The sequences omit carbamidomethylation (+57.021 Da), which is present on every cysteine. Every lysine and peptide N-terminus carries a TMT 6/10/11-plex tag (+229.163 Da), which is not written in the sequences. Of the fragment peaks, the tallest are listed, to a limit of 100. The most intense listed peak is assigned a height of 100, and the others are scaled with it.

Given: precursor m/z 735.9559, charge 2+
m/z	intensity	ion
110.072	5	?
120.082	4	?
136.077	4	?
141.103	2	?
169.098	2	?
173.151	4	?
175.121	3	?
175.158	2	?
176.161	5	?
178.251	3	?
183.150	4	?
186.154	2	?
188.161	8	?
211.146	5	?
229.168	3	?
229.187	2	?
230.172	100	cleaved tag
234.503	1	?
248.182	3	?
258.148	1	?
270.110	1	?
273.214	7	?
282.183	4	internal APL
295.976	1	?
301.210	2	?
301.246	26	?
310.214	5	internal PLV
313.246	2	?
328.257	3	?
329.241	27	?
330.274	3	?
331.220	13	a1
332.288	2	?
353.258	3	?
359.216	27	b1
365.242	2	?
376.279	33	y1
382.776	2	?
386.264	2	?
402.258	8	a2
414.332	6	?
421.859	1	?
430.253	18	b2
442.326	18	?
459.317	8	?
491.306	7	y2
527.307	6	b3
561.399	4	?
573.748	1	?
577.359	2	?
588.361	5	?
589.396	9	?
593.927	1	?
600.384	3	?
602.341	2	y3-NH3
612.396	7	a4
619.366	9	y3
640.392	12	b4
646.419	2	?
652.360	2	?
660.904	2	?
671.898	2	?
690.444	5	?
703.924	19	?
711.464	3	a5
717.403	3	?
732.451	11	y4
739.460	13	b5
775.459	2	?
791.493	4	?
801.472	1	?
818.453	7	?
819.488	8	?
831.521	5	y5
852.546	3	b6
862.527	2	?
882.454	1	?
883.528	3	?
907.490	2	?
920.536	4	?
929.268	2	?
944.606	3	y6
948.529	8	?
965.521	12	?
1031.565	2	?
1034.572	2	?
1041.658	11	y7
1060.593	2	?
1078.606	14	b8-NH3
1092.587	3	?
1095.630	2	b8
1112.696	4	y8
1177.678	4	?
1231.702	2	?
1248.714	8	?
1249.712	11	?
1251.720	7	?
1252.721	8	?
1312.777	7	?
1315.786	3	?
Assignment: EAPLVLQDK
Confidence: 0.99
Modifications: only the fixed ones | Formula: C61[13C]8H117N13[15N]2O19 | Backbone bonds with an ion: 8 of 8 | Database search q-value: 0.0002 | Source protein: Protein-arginine kinase (mcsB, B8G1T2) | Protein positions: 259-267 | Species: Desulfitobacterium hafniense | Order not fixed by the main ion series: none
Likely also present: VIFTEEM[+15.9949]K [z=2] - b2 442.33, b3 589.40, y3 652.36, b4 690.44, b5 819.49, y5 882.45, b6 948.53

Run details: organism=Desulfitobacterium hafniense DCB-2. Conditions of this sample: strain: DCB-2; material: cells; extract: OFF-Gel peptide fraction; fraction: 02. Digested with trypsin. Which instrument and fragmentation? Orbitrap Fusion Lumos and HCD.